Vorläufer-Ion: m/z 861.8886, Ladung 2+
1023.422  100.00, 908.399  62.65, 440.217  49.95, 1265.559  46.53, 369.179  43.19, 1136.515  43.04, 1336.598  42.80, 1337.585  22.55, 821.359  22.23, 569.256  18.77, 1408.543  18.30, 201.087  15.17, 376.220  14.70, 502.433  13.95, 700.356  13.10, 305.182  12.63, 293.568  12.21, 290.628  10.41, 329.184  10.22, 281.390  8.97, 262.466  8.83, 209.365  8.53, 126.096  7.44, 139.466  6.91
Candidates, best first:
  ESGLAELDSSNEDAGTK (near certain)
Mods: none; Molecular formula: C68H111N19O33; Calculated monoisotopic mass: 1721.7592 Da; Precursor mass error: +2.0 ppm; Precursor neutral mass: 1721.763 Da
Fragment matches:
- int. AE, 201.087
- y3, 305.182
- int. SGLA, 329.184
- b4-H2O, 369.179
- y4, 376.220
- b5-H2O, 440.217
- b6-H2O, 569.256
- b7, 700.356
- y8, 821.359
- y9, 908.399
- y10, 1023.422
- y11, 1136.515
- y12, 1265.559
- y13, 1336.598

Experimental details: The sample comes from Homo sapiens. For these spectra the fragmentation method was HCD.